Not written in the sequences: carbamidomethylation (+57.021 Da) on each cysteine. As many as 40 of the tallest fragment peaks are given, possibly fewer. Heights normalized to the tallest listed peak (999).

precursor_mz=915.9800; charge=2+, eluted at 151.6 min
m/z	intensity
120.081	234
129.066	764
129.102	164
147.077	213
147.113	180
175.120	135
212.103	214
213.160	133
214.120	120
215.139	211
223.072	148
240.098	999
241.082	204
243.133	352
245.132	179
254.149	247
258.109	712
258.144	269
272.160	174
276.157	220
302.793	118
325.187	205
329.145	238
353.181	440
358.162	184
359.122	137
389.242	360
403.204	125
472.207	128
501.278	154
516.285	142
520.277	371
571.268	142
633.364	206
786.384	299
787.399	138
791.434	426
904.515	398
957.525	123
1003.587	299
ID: EQLEDNVVLGTLMLEK
Confidence in the match: 99%
Mods: none
Formula: C79H135N19O28S
Theoretical neutral mass: 1829.9445 Da
Protein match: Phosphate acetyltransferase (pta, B4EZE0)
Stretches of unproven order: E1-Q2, L3-V7, G10-T11
Fragment matches:
120.081	234	none
129.066	764	none
129.102	164	y1-18
147.077	213	none
147.113	180	y1
175.120	135	none
212.103	214	none
213.160	133	int(VL)
214.120	120	int(NV)
215.139	211	int(TL)
223.072	148	none
240.098	999	b2-18
241.082	204	b2-17
243.133	352	int(LE)
245.132	179	int(LM)
254.149	247	int(LGT-18)
258.109	712	b2
258.144	269	y2-18
272.160	174	int(LGT)
276.157	220	y2
302.793	118	none
325.187	205	none
329.145	238	int(DNV)
353.181	440	b3-18
358.162	184	int(LED)
359.122	137	int(EDN)
389.242	360	y3
403.204	125	int(GTLM)
472.207	128	int(LEDN)
501.278	154	none
516.285	142	none
520.277	371	y4
571.268	142	none
633.364	206	y5
786.384	299	none
787.399	138	none
791.434	426	y7
904.515	398	y8
957.525	123	none
1003.587	299	y9

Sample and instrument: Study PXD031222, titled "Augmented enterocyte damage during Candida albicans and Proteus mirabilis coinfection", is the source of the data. Organisms in this study: Candida albicans and Proteus mirabilis HI4320. Pellets were bead-beaten in SDS lysis buffer; supernatants were concentrated on C4 SPE. Proteins were reduced, alkylated, acetone-precipitated and digested with trypsin/LysC. Nano-LC on a 50 cm C18 column, positive ESI, Q Exactive HF data-dependent Top15 HCD, label-free. Experimental condition: strain: HI4320; medium: KBM cell culture medium; treatment: none (unconditioned medium); time: 5 h. The sample was digested using trypsin. Which instrument? Q Exactive HF.